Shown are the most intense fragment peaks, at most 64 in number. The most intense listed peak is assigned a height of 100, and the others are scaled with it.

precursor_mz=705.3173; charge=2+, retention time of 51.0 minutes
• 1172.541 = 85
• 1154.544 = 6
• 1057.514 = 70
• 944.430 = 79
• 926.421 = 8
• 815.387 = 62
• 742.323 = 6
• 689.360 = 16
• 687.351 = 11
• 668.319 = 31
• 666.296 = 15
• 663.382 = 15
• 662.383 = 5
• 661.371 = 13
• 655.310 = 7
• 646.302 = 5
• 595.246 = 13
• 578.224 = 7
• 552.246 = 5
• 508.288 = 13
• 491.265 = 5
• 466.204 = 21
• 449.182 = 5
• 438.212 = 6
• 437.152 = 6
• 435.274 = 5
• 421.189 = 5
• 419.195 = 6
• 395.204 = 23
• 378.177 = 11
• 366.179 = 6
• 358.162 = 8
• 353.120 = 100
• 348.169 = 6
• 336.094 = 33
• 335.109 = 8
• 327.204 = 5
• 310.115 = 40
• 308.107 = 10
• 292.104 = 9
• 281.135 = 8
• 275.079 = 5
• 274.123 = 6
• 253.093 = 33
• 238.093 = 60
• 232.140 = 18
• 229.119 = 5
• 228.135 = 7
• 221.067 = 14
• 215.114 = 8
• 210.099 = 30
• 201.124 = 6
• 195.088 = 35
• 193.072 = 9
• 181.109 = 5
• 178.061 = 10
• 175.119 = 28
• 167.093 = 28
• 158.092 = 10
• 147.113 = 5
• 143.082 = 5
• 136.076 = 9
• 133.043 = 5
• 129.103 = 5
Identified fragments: 175.119 y(1), 232.140 y(2), 395.204 y(3), 508.288 y(4), 668.319 y(5), 815.387 y(6), 944.430 y(7), 1057.514 y(8), 1172.541 y(9), 238.093 b(2), 353.120 b(3), 466.204 b(4), 595.246 b(5), 158.092 y(1)-NH3, 215.114 y(2)-NH3, 378.177 y(3)-NH3, 491.265 y(4)-NH3, 926.421 y(7)-H2O, 646.302 y(10)-H2O(2+), 335.109 b(3)-H2O, 210.099 a(2), 438.212 a(4), 201.124 internal DL-CO, 229.119 internal DL, 253.093 internal HD, 274.123 internal C(+57.02)L, 308.107 internal FC(+57.02), 358.162 internal DLE, 366.179 internal HDL, 421.189 internal FC(+57.02)L, 437.152 internal EFC(+57.02), 133.043 C(cam) immonium, 136.076 Y immonium
Sequence: (+43.01)-GHDLEFC(+57.02)LYGR
Confidence in the match: confident
Modified residues: carbamylation on the N-terminus and carbamidomethylation on C7
Calculated mass: 1408.6194 Da
Precursor error: +0.5 ppm
Bonds covered: 9 of 10
Protein: Sortilin (SORT1, Q99523)
Location: 696-706
Species: Homo sapiens

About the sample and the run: The origin of the sample is Homo sapiens. The sample: clinical group: histologically normal; time: adult; material: monocytes; extract: basic reversed-phase peptide fractionation; method: basic reversed-phase fractionation, LTQ Orbitrap Elite; fraction: 08. Proteolytic enzyme: trypsin. Peptide fragmentation: HCD.